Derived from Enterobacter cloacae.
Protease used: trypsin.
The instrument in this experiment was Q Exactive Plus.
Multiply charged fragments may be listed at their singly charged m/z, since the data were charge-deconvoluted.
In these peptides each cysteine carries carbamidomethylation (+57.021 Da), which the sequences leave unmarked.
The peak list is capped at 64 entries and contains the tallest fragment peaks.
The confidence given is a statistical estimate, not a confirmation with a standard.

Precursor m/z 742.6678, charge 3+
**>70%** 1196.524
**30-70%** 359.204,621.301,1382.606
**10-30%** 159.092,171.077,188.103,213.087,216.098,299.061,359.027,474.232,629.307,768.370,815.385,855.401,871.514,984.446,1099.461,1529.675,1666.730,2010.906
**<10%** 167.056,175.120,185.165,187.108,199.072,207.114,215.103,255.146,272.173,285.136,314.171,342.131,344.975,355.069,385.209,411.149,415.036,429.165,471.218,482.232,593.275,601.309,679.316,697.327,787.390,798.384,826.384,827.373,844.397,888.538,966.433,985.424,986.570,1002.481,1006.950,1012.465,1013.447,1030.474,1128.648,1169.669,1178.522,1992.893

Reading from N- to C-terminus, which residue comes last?
R (arginine).

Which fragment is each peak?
{"1196.52": "y10", "621.30": "y5", "359.20": "y3", "1382.61": "y11", "855.40": "y7", "768.37": "y6", "1529.68": "y12", "188.10": "a2", "474.23": "y4", "216.10": "b2", "2010.91": "y17", "984.45": "y8", "159.09": "W immonium", "1666.73": "y13", "213.09": "int. PD", "1030.47": "b9", "679.32": "b7-H2O", "285.14": "int. HF", "966.43": "y8-H2O", "342.13": "int. PDE", "1013.45": "b9-NH3", "844.40": "b8", "1012.47": "b9-H2O", "826.38": "b8-H2O", "827.37": "b8-NH3", "175.12": "y1", "1178.52": "y10-H2O", "272.17": "y2", "1002.48": "a9", "429.17": "int. PDES", "471.22": "int. HFW", "255.15": "y2-NH3", "1992.89": "y17-H2O", "697.33": "b7", "187.11": "int. SV", "199.07": "b2-NH3"}

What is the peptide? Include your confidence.
NTGTSVHFWPDESFFDSPR 0.99

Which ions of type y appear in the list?
y1, y2, y3, y4, y5, y6, y7, y8, y10, y11, y12, y13 and y17.

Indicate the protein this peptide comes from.
DNA topoisomerase 4 subunit B (parE, A0A4Q2E6A5), residues 160 to 178; the same sequence is also encoded elsewhere (other genes: 1).

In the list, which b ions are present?
b2, b7, b8 and b9.